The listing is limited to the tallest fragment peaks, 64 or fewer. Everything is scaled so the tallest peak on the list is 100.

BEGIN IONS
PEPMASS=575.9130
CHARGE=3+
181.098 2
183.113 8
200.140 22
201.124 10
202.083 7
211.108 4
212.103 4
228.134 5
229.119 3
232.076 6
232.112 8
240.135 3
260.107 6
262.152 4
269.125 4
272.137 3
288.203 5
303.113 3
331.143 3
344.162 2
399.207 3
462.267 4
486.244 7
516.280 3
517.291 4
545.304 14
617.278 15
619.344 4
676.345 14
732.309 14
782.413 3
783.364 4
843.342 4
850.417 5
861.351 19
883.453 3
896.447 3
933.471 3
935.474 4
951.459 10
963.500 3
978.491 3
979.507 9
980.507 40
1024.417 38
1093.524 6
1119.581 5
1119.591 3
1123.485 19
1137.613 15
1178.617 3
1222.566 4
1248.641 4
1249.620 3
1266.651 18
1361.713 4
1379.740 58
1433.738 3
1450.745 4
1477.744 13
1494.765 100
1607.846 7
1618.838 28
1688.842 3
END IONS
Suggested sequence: NSAAC[+57.0215]VVYEDMSHSR
Reliability: 99%
Modified residues: carbamidomethylation on C5 | Chemical formula: C69H108N22O26S2 | Bond coverage: 11 of 14 | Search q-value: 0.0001 | From protein: T-cell antigen CD7 (CD7, P09564) | Residues: 215-229 | Species: Homo sapiens | Stretches of unproven order: N1-S2, S14-R15
Fragment assignments: 262.152 (y2) | 399.207 (y3) | 486.244 (y4) | 617.278 (y5) | 732.309 (y6) | 861.351 (y7) | 1024.417 (y8) | 1123.485 (y9) | 1222.566 (y10) | 202.083 (b2) | 344.162 (b4) | 843.342 (y7-H2O) | 303.113 (internal AAC[+57.0215]) | 331.143 (internal AC[+57.0215]V)

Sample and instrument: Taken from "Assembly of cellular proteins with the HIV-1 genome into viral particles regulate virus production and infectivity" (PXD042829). Derived from Homo sapiens. Sample conditions: strain: SupT1; material: whole-cell lysate; dataset: whole-cell proteome. Digestion protease: trypsin. The mass spectrometer was Q Exactive. Fragment peaks have been charge-reduced to 1+ wherever their charge could be determined.